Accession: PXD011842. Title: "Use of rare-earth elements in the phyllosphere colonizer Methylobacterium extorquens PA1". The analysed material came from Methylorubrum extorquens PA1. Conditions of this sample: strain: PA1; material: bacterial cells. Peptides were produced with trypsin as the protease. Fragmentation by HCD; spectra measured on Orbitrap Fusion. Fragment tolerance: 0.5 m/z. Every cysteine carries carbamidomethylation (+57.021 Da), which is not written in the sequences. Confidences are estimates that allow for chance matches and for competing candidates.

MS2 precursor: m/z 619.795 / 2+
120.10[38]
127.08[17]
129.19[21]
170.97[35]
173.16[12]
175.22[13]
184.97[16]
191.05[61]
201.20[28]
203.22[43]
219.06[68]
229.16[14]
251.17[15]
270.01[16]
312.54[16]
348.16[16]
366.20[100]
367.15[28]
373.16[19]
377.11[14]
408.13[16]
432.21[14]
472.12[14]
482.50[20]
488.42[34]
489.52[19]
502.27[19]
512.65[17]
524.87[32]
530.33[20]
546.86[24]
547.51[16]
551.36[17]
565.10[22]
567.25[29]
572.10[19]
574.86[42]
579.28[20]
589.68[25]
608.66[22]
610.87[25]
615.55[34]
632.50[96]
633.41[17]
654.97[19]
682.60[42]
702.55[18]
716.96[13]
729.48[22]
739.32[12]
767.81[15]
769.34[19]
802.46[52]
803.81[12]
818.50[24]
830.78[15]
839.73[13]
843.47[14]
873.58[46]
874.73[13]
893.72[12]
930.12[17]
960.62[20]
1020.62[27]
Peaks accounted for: {"366.20": "b3+", "632.50": "y6+", "219.06": "b2+", "191.05": "a2+", "802.46": "y8+", "873.58": "y9+", "488.42": "y4+", "367.15": "b3+ 13C", "201.20": "b2-H2O+", "1020.62": "y10+", "610.87": "parent-H2O++", "373.16": "y3-H2O+ or y7++", "633.41": "y6+ 13C", "348.16": "b3-H2O+", "175.22": "y1+", "874.73": "y9+ 13C"}
Assignment: M[Oxidation]AFAGIGSPTDR (near certain, 99%)
Theoretical neutral mass: 1237.5761 Da; Matched intensity: 39%; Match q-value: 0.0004; Neutral mass: 1237.575 Da; Order taken from the database: M1-A2, G5-I6, G7-S8, P9-D11